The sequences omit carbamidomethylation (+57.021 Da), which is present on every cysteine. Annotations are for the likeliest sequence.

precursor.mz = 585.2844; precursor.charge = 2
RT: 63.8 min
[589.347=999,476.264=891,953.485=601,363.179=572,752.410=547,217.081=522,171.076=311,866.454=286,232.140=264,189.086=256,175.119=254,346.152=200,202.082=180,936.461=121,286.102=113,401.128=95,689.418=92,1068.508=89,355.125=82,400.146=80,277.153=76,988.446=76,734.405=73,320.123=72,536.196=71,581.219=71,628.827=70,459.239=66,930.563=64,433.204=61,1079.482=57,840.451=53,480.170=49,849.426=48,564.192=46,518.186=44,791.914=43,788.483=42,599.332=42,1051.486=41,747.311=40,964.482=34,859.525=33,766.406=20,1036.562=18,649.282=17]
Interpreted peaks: 175.119 y1, 189.086 a2, 202.082 int. SN, 217.081 b2, 232.140 y2, 277.153 int. YL, 286.102 b3-H2O, 346.152 y3-NH3, 363.179 y3, 400.146 b4-H2O, 401.128 b4-NH3, 459.239 y4-NH3, 476.264 y4, 480.170 int. DSNY, 564.192 b5-NH3, 581.219 b5, 589.347 y5, 752.410 y6, 849.426 y7-NH3, 866.454 y7, 936.461 y8-NH3, 953.485 y8, 1051.486 y9-NH3, 1068.508 y9
Likeliest peptide: TDSNYLIMGR, 99%
Error: -0.4 ppm; Matched intensity: 82%; Cleavages seen: 9 of 9; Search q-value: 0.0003; Measured neutral mass: 1168.554 Da

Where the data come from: The sample is from Salmo salar. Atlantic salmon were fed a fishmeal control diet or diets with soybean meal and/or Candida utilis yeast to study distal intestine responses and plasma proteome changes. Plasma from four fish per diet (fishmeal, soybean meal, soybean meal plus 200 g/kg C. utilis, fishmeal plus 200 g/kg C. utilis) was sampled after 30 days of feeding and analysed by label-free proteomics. Plasma diluted to 40 µg protein, in-solution trypsin digestion, ZipTip C18 cleanup; nanoLC on 50 cm Acclaim PepMap C18 coupled to Q Exactive, DDA top-10 HCD, label-free MS1 quantification with MaxQuant. Sample conditions: material: blood plasma. Digestion protease: trypsin. Mass spectrometer used: Q Exactive.